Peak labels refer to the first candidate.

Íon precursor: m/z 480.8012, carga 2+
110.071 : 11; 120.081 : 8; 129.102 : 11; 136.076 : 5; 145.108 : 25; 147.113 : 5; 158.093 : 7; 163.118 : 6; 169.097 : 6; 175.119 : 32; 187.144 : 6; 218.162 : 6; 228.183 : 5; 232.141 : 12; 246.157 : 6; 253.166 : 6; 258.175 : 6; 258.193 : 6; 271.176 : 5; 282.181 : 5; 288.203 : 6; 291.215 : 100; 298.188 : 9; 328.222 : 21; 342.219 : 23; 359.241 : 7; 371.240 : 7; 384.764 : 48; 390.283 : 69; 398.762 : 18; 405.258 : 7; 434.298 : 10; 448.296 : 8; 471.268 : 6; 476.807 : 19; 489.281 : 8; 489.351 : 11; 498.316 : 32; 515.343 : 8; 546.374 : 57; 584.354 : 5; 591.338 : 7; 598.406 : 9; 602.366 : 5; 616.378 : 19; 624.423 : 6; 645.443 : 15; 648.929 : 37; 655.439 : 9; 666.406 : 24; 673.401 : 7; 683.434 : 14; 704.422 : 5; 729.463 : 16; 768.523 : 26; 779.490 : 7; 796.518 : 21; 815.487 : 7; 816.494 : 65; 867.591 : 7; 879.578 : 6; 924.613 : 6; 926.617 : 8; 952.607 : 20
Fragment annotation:
y1 +R 175.119
y2 +L 288.203
y3 +A 359.241
y6 +GSI 616.378
y7 +I 729.463
b1 +[iTRAQ4plex]-S 232.141
b4 +IGS 489.281
b5 +I 602.366
b6 +A 673.401
y1-NH3 158.093
y2-NH3 271.176
b4-H2O 471.268
b5-H2O 584.354
intact tag 145.108
Best hit: [iTRAQ4plex]-SIGSIALR
Estimated probability: 99%
Runners-up: none found
Modified residues: an iTRAQ 4-plex tag on the N-terminus; Precursor error: -0.7 ppm; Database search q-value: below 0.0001; Neutral mass: 959.588 Da

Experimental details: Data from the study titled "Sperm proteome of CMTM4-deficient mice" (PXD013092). The specimen is from Mus musculus. Conditions of this sample: material: sperm; itraq mix: Cmtm4 knockout and wild type. Digestion: trypsin. MS instrument: Q Exactive.